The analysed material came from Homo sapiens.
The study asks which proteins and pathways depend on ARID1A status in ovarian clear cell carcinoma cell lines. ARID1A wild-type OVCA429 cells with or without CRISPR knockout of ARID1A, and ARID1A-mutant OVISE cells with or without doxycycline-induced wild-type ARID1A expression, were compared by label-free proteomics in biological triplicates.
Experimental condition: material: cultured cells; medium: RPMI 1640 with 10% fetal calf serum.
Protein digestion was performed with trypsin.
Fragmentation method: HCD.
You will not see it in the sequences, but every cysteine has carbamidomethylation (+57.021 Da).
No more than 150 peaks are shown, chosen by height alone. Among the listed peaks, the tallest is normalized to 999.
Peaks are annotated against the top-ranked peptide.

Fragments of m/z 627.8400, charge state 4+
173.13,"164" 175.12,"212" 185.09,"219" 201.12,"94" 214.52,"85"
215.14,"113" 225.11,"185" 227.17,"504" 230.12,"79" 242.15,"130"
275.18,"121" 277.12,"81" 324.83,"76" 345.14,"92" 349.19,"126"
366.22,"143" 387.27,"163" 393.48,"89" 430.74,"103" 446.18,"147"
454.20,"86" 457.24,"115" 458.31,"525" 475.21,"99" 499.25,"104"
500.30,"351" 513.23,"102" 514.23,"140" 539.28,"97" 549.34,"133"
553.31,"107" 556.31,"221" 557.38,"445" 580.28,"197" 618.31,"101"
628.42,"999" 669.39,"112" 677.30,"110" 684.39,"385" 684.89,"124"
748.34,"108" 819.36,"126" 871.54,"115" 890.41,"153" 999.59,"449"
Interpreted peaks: 173.13 a2 | 175.12 y1 | 201.12 b2 | 242.15 internal AVA | 345.14 internal TQD | 387.27 y3 | 457.24 b4 | 458.31 y4 | 539.28 b5-NH3 | 556.31 b5 | 557.38 y5 | 669.39 b6 | 684.39 y13++ | 684.89 y13++ isotope
ID: SIQQVLQTQDPPATMELAVAVLR
Match confidence: 90%
Theoretical neutral mass: 2507.3418 Da
Mass error: -4.3 ppm
Matched intensity: 34%
Backbone bonds with an ion: 9 of 22
Protein match: Proline-, glutamic acid- and leucine-rich protein 1 (PELP1, Q8IZL8)
Protein's organism: Homo sapiens
Order not fixed by the main ion series: S1-I2, Q7-D10, P11-A18, V21-L22